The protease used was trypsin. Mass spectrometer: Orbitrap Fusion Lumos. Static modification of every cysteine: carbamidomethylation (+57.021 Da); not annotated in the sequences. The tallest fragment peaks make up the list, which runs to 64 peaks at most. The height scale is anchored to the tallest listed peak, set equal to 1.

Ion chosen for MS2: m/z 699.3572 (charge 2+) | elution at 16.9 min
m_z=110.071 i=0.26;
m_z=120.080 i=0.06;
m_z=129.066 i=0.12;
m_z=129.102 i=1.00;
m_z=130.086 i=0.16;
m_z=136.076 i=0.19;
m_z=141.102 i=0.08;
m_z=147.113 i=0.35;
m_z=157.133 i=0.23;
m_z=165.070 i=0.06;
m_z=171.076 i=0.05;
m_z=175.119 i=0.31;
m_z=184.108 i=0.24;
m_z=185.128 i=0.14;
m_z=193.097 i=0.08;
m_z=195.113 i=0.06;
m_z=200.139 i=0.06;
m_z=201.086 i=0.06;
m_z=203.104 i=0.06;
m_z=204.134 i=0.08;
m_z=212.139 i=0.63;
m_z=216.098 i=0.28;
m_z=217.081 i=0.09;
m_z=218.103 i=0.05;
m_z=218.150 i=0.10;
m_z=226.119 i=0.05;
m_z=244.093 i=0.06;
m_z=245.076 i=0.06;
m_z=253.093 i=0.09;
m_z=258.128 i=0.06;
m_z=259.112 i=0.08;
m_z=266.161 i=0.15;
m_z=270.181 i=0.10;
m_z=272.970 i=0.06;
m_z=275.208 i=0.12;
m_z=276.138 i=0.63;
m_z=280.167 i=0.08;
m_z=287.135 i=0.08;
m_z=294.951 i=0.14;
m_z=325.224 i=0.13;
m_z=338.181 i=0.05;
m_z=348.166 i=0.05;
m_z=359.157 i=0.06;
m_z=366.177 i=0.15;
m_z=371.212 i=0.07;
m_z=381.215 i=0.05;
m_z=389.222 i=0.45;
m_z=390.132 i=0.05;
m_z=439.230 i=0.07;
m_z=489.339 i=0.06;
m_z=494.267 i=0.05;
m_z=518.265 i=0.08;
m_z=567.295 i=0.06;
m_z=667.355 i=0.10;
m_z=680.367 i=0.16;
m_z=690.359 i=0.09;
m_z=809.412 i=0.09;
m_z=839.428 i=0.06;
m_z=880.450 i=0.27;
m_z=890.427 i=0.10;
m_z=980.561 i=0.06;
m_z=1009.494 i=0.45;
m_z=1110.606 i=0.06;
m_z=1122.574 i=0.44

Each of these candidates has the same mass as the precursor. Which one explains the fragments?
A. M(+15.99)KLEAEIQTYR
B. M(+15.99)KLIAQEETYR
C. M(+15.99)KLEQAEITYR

Select A (M(+15.99)KLEAEIQTYR).

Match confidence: very strong
Peak identities:
- b2-CH4SO, 212.139
- b2, 276.138
- y8, 1009.494
- b3, 389.222
- y9, 1122.574
- y1, 175.119
- y7, 880.450
- imm(Y), 136.076
- y5, 680.367
- b3-CH4SO, 325.224
- precursor-CH4SO^2+, 667.355
- y6, 809.412
- precursor-H2O^2+, 690.359
- b2-NH3, 259.112
- b4, 518.265
- b3-H2O, 371.212
- y3, 439.230
- b2-H2O, 258.128
- y4, 567.295
- y2, 338.181